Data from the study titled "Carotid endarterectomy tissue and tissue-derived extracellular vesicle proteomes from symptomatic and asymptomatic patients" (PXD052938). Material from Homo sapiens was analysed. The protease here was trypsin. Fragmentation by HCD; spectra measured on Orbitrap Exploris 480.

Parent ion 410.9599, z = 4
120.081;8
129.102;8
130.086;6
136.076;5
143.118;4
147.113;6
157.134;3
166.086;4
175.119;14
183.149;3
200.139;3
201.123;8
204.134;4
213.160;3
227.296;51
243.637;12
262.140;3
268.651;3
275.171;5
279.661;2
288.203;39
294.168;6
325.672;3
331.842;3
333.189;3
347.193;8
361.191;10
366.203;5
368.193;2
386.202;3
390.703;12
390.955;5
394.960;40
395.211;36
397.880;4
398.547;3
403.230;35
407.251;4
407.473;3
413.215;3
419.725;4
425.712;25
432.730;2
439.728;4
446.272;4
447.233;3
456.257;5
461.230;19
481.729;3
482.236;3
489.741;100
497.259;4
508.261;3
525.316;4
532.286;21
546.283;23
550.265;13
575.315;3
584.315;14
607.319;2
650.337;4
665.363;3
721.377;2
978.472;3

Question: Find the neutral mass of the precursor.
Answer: 1639.810 Da. Working: subtract the proton mass 1.00728 from the m/z, then multiply by 4.

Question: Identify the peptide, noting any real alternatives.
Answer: DRLAQHEAGLM[Oxidation]DLR
ID confidence: very high

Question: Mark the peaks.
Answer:
- 175.119: y1
- 288.203: y2
- 361.191: b6^2+
- 368.193: b3-17
- 386.202: y3-17
- 394.960: precursor-64^4+
- 395.211: precursor-64^4+ iso1
- 403.230: y3
- 425.712: b7^2+
- 456.257: b4
- 461.230: b8^2+
- 489.741: b9^2+
- 546.283: b10^2+
- 550.265: y4
- 584.315: b5
- 721.377: b6
- 978.472: b9

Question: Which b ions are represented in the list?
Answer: b4, b5, b6, b7, b8, b9 and b10.